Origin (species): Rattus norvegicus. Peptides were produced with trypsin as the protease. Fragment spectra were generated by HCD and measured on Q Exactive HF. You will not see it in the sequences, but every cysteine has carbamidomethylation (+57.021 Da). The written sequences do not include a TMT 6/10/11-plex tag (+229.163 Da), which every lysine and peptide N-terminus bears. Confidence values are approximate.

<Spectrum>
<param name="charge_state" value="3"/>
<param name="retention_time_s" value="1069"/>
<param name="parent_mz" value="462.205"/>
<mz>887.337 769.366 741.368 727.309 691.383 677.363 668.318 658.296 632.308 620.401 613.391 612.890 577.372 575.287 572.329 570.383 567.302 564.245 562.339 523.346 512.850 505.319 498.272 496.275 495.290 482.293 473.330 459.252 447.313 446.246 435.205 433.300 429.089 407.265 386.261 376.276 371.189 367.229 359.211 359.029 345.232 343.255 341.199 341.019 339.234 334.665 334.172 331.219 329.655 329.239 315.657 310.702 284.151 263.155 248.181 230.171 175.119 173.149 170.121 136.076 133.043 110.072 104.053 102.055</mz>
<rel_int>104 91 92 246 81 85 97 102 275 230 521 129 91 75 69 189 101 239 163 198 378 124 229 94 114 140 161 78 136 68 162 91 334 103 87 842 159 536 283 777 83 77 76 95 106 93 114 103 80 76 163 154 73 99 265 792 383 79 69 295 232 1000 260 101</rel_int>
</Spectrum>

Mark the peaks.
110.072 = immonium H; 230.171 = tag ion; 367.229 = b1+; 175.119 = y1+; 136.076 = immonium Y; 104.053 = immonium M; 727.309 = y5+; 564.245 = y4+; 133.043 = immonium C(cam); 498.272 = b2+; 435.205 = y3+; 339.234 = a1+; 887.337 = y6+; 658.296 = b3+; 102.055 = immonium E; 329.655 = b3++

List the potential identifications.
HMCYEMER (prob. 99%)

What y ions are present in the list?
y1, y3, y4, y5 and y6.